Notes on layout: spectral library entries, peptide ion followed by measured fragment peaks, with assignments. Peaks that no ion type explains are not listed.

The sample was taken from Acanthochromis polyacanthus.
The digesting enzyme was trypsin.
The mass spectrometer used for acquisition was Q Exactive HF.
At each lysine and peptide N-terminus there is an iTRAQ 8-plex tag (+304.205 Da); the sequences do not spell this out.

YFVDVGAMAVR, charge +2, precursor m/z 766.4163
'104.0535' '5' imm(M); '136.0755' '15' imm(Y)
'158.0930' '13' y1-NH3; '175.1189' '100' y1
'305.2110' '33' tag ion; '440.2780' '18' a1
'468.2754' '45' b1; '587.3464' '5' a2
'604.3262' '16' y6; '615.3412' '16' b2
'703.3902' '59' y7; '714.4059' '11' b3
'818.4165' '14' y8; '829.4323' '14' b4
'917.4849' '15' y9; '985.5217' '6' b6
'1064.5551' '34' y10
Reliability: near certain

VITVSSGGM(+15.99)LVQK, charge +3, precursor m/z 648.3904
'101.0713' '6' imm(Q); '202.0819' '6' int SGG
'262.0854' '13' int GGM(+15.99); '305.2102' '50' tag ion
'349.1164' '12' int SGGM(+15.99); '376.2848' '8' a1
'404.2784' '92' b1; '451.3156' '100' y1
'517.3638' '45' b2; '562.3481' '86' y2-NH3
'579.3750' '68' y2; '600.3984' '25' b3-H2O
'618.4118' '29' b3; '678.4402' '39' y3
'699.4611' '15' b4-H2O; '717.4794' '35' b4
'804.5081' '18' b5; '873.5425' '7' b6-H2O
'1005.5870' '52' b8; '1152.6239' '30' b9
Reliability: very likely

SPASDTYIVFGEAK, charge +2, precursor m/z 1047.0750
'136.0758' '5' imm(Y); '305.2098' '19' tag ion
'364.2468' '9' a1; '371.1539' '9' int PASD
'392.2424' '100' b1; '451.3159' '39' y1
'522.3525' '30' y2; '532.3376' '4' a3
'560.3307' '11' b3; '635.2661' '6' int PASDTY
'647.3621' '4' b4; '651.3998' '6' y3
'708.4172' '23' y4; '744.3771' '3' b5-H2O
'762.3928' '18' b5; '855.4847' '26' y5
'863.4350' '8' b6; '954.5569' '19' y6
'998.5058' '6' a7; '1008.4840' '5' b7-H2O
'1026.5026' '22' b7; '1067.6390' '7' y7
'1139.5846' '19' b8; '1230.6880' '4' y8
'1238.6552' '14' b9; '1331.7600' '6' y9
'1385.7078' '4' b10; '1571.7716' '4' b12
'1701.9042' '12' y13
Reliability: near certain

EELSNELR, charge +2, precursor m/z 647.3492
'102.0555' '10' imm(E); '112.0869' '9' imm(R-NH3)
'157.1091' '3' y1-H2O; '158.0928' '21' y1-NH3
'175.1190' '100' y1; '244.0924' '4' int NE
'271.1749' '9' y2-NH3; '288.2027' '87' y2
'305.2095' '11' tag ion; '406.2600' '4' a1
'434.2527' '44' b1; '514.2609' '3' y4-NH3
'535.2962' '4' a2; '563.2968' '21' b2
'618.3146' '15' y5; '676.3796' '18' b3
'731.4014' '23' y6; '745.3925' '5' b4-H2O
'763.4146' '4' b4; '842.4308' '8' y7-H2O
'860.4460' '31' y7; '877.4542' '14' b5
'988.4975' '3' b6-H2O; '1006.5015' '23' b6
Reliability: near certain

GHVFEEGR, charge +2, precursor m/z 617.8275
'110.0715' '83' imm(H); '112.0871' '20' imm(R-NH3)
'158.0934' '17' y1-NH3; '175.1188' '100' y1
'232.1402' '98' y2; '361.1820' '40' y3
'362.2306' '54' b1; '471.2944' '25' a2
'490.2223' '9' y4; '499.2917' '55' b2
'570.3614' '16' a3; '598.3581' '33' b3
'637.2916' '29' y5; '736.3621' '31' y6
'745.4288' '13' b4; '873.4217' '26' y7
'1003.5128' '14' b6
Reliability: near certain

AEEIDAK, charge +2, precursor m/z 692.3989
'305.2097' '52' tag ion; '348.2514' '10' a1
'376.2468' '100' b1; '451.3157' '80' y1
'477.2952' '10' a2; '505.2894' '41' b2
'522.3530' '73' y2; '634.3325' '64' b3
'637.3809' '23' y3; '747.4161' '25' b4
'750.4627' '14' y4; '862.4434' '61' b5
'879.5009' '10' y5; '933.4849' '30' b6
'1008.5555' '23' y6
Reliability: near certain